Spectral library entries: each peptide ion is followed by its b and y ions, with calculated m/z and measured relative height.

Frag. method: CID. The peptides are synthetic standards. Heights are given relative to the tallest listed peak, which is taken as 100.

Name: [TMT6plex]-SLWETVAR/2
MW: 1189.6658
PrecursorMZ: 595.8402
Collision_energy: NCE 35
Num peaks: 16
175.119 14 y1
246.156 4 y2
288.161 3 y5²⁺
317.202 36 b1
345.224 10 y3
381.201 3 y6²⁺
430.286 40 b2
446.272 90 y4
575.315 34 y5
616.366 34 b3
745.408 100 b4
761.394 39 y6
846.456 57 b5
874.478 33 y7
945.524 47 b6
1016.561 54 b7

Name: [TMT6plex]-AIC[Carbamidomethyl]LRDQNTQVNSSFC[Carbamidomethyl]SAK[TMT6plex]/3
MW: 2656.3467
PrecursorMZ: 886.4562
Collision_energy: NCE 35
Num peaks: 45
301.207 17 b1
376.276 43 y1
414.291 17 b2
422.257 9 b5²⁺
447.313 28 y2
479.771 100 b6²⁺
534.345 56 y3
543.800 6 b7²⁺
574.322 13 b3
600.821 9 b8²⁺
614.813 4 y9²⁺
651.345 20 b9²⁺
678.843 9 y10²⁺
687.406 15 b4
694.376 72 y4
715.375 96 b10²⁺
729.366 9 y11²⁺
764.909 41 b11²⁺
786.388 6 y12²⁺
821.930 83 b12²⁺
841.444 52 y5
843.507 44 b5
865.446 74 b13²⁺
908.962 31 b14²⁺
928.476 39 y6
958.534 13 b6
982.497 15 b15²⁺
985.981 4 y15²⁺
1015.508 43 y7
1042.523 9 y16²⁺
1062.512 28 b16²⁺
1086.593 9 b7
1106.028 22 b17²⁺
1122.539 4 y17²⁺
1129.551 54 y8
1141.546 20 b18²⁺
1200.636 4 b8
1228.619 13 y9
1301.683 6 b9
1356.678 4 y10
1429.742 9 b10
1528.810 6 b11
1642.853 4 b12
1699.827 7 y13
1816.917 4 b14

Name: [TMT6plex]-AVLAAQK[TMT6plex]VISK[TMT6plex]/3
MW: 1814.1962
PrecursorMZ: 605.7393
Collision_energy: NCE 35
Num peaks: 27
188.642 5 y1²⁺
301.207 40 b1
376.276 34 y1
400.276 41 b2
463.308 66 y2
513.360 41 b3
516.863 38 y5²⁺
570.879 79 b7²⁺
576.392 64 y3
580.892 19 y6²⁺
584.397 36 b4
616.411 34 y7²⁺
620.413 64 b8²⁺
651.929 69 y8²⁺
655.434 26 b5
675.460 48 y4
676.955 66 b9²⁺
708.471 100 y9²⁺
720.471 40 b10²⁺
758.005 83 y10²⁺
783.493 17 b6
1032.718 5 y5
1140.750 2 b7
1160.777 2 y6
1231.814 3 y7
1302.851 2 y8
1352.903 2 b9

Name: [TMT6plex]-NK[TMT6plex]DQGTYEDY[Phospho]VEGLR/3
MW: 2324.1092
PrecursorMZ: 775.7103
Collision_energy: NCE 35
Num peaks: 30
288.203 1 y2
344.213 2 b1
345.224 15 y3
351.239 3 b2²⁺
408.686 100 y6²⁺
472.782 11 b4²⁺
474.267 4 y4
501.293 6 b5²⁺
551.816 12 b6²⁺
573.336 3 y5
633.348 9 b7²⁺
662.776 4 y10²⁺
697.869 17 b8²⁺
701.471 2 b2
755.383 78 b9²⁺
816.498 32 b3
876.898 15 b10²⁺
926.432 8 b11²⁺
931.392 9 y7
944.557 2 b4
990.953 31 b12²⁺
1001.578 2 b5
1019.464 12 b13²⁺
1060.435 2 y8
1076.006 12 b14²⁺
1102.626 1 b6
1223.498 6 y9
1324.546 1 y10
1381.567 3 y11
1394.732 3 b8

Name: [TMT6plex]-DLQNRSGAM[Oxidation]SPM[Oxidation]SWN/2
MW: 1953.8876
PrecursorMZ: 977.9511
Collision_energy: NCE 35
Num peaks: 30
319.140 1 y2
345.197 36 b1
458.281 6 b2
500.772 2 b7²⁺
536.291 4 b8²⁺
586.340 19 b3
609.809 8 b9²⁺
650.260 13 y5
653.325 5 b10²⁺
700.383 10 b4
701.851 14 b11²⁺
737.292 23 y6
749.314 9 y13²⁺
775.369 13 b12²⁺
805.856 5 y14²⁺
818.885 21 b13²⁺
856.484 24 b5
884.328 9 y7
911.924 100 b14²⁺
943.516 26 b6
955.365 15 y8
1000.537 2 b7
1012.386 3 y9
1071.574 11 b8
1099.418 5 y10
1218.610 22 b9
1255.519 2 y11
1305.642 22 b10
1369.562 4 y12
1610.705 8 y14

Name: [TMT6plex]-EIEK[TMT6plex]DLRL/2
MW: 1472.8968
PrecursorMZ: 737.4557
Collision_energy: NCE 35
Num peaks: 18
288.203 17 y2
359.213 3 b1
401.287 62 y3
437.290 2 y5²⁺
472.297 2 b2
501.811 2 y6²⁺
516.314 2 y4
537.316 7 b5²⁺
558.353 6 y7²⁺
593.858 3 b6²⁺
601.339 12 b3
671.908 44 b7²⁺
873.572 5 y5
958.597 2 b4
1002.615 2 y6
1073.624 100 b5
1115.699 4 y7
1186.708 2 b6

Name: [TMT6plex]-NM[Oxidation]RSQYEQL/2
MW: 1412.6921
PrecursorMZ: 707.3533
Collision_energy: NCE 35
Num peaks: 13
260.160 5 y2
389.203 3 y3
491.249 1 b2
552.266 5 y4
577.777 8 b7²⁺
641.806 100 b8²⁺
647.350 2 b3
680.325 6 y5
767.357 1 y6
862.440 5 b5
923.458 1 y7
1025.504 9 b6
1154.546 12 b7

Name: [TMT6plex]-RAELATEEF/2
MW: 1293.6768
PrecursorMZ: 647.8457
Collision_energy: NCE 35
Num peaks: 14
350.221 2 b4²⁺
386.271 6 b1
436.264 7 b6²⁺
457.308 1 b2
500.785 44 b7²⁺
525.219 2 y4
565.306 100 b8²⁺
586.351 8 b3
596.256 2 y5
699.435 6 b4
770.472 7 b5
871.520 5 b6
1000.562 12 b7
1129.605 4 b8

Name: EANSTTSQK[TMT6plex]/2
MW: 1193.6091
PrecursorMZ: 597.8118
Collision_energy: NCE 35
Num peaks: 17
201.087 3 b2
315.130 5 b3
376.276 86 y1
397.234 4 y5²⁺
402.162 11 b4
440.750 6 y6²⁺
497.772 28 y7²⁺
503.210 21 b5
504.334 55 y2
533.291 8 y8²⁺
591.366 66 y3
604.257 1 b6
691.289 14 b7
692.414 100 y4
793.462 36 y5
819.348 16 b8
880.494 16 y6

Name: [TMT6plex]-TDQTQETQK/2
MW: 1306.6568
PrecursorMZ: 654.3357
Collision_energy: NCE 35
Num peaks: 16
275.171 8 y2
331.218 6 b1
376.219 38 y3
446.245 81 b2
489.230 1 y8²⁺
505.262 11 y4
574.303 34 b3
633.320 30 y5
675.351 41 b4
734.368 7 y6
803.410 54 b5
862.427 37 y7
932.452 100 b6
977.453 6 y8
1033.500 43 b7
1161.558 38 b8

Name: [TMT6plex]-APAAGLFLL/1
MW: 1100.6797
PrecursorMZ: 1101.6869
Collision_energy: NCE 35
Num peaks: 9
398.260 2 b2
469.297 8 b3
540.334 11 b4
597.356 16 b5
633.397 1 y6
710.440 43 b6
801.487 50 y8
857.508 76 b7
970.592 100 b8